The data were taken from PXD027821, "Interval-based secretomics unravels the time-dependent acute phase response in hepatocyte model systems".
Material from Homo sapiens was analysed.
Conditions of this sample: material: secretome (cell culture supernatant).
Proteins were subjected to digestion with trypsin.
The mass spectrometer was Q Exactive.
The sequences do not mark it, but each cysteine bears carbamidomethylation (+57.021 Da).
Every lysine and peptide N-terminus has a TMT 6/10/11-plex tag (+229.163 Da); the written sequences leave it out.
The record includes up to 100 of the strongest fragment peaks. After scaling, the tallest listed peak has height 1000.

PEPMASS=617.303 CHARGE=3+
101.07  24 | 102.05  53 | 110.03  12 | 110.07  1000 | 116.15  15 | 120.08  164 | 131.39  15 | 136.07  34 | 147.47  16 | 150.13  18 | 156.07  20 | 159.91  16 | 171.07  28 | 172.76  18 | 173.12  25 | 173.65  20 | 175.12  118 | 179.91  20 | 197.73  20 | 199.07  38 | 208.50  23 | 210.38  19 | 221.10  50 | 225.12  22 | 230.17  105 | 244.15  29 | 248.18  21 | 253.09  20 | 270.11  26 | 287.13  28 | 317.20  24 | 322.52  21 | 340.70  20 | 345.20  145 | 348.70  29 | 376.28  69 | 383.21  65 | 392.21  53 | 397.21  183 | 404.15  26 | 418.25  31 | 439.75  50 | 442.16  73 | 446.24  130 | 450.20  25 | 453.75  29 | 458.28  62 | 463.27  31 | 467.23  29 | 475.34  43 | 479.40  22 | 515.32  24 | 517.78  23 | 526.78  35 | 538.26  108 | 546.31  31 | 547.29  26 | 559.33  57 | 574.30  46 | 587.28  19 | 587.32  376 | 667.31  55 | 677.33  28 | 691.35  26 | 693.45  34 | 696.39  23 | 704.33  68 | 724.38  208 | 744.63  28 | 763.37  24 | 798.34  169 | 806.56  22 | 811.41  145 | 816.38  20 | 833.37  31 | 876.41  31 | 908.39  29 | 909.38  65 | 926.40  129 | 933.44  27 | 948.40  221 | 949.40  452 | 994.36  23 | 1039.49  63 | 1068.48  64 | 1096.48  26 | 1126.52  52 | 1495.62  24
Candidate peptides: {"DLEHSLQMEAYER": 0.99}
Protein: Serine/threonine-protein kinase MRCK beta (CDC42BPB, Q9Y5S2)
Protein positions: 433-445
Taxon: Homo sapiens
Neutral mass: 1848.887 Da
Assignments:
  101.07 immonium Q
  102.05 immonium E
  110.07 immonium H
  136.07 immonium Y
  175.12 y1
  230.17 whole tag
  287.13 y2-NH3
  345.20 b1
  397.21 b5-H2O++
  450.20 y3-NH3
  453.75 b6-H2O++
  458.28 b2
  467.23 y3
  517.78 b7-H2O++
  526.78 b7++
  538.26 y4
  559.33 a3
  587.32 b3
  667.31 y5
  696.39 a4
  724.38 b4
  798.34 y6
  811.41 b5
  908.39 y7-H2O
  909.38 y7-NH3
  926.40 y7
  1039.49 y8
  1126.52 y9